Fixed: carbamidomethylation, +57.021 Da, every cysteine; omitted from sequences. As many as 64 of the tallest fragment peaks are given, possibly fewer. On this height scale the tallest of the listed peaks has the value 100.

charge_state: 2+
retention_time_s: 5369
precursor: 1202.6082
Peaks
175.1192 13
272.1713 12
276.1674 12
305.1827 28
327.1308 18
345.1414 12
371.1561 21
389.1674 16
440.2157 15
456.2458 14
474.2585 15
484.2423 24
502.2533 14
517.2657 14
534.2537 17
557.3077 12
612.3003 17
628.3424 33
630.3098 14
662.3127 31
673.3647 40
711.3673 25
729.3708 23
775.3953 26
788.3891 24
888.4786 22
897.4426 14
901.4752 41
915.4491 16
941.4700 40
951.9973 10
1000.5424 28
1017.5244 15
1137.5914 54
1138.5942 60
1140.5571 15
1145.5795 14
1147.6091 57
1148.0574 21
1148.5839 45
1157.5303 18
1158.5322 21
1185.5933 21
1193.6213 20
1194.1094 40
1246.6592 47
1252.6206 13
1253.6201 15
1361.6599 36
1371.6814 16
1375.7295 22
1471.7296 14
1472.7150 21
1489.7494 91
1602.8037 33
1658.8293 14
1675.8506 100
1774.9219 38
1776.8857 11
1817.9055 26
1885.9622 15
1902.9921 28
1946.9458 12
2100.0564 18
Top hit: ETTGIQVWNEVFVIDRPN[+0.9840]GTK, probability 0.95
PTMs: deamidation on N18
Formula: C107H166N28O35
Calculated monoisotopic mass: 2403.2070 Da
Precursor mass error: -2.2 ppm
Matched intensity: 57%
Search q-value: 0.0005
Protein: Atlastin-2 (ATL2, Q8NHH9)
Residues: 146-166
Organism: Homo sapiens
Precursor neutral mass: 2403.202 Da
Residues the ladder does not order: E1-G4, P17-N18, G19-K21
Peak identities: 305.1827 y3 | 371.1561 b4-H2O | 389.1674 b4 | 474.2585 a5 | 484.2423 b5-H2O | 502.2533 b5 | 517.2657 y5 | 612.3003 b6-H2O | 630.3098 b6 | 673.3647 y6 | 711.3673 b7-H2O | 729.3708 b7 | 788.3891 y7 | 897.4426 b8-H2O | 901.4752 y8 | 915.4491 b8 | 951.9973 y16(2+) | 1000.5424 y9 | 1147.6091 y10 | 1158.5322 b10 | 1193.6213 prec-H2O(2+) | 1194.1094 prec-NH3(2+) | 1246.6592 y11 | 1375.7295 y12 | 1471.7296 y13-H2O | 1472.7150 y13-NH3 | 1489.7494 y13 | 1658.8293 y14-NH3 | 1675.8506 y14 | 1774.9219 y15 | 1885.9622 y16-NH3 | 1902.9921 y16 | 2100.0564 b18

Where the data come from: The sample material stems from Homo sapiens. The peptides come from proteins digested with trypsin. Spectra from Q Exactive HF, fragmentation method HCD.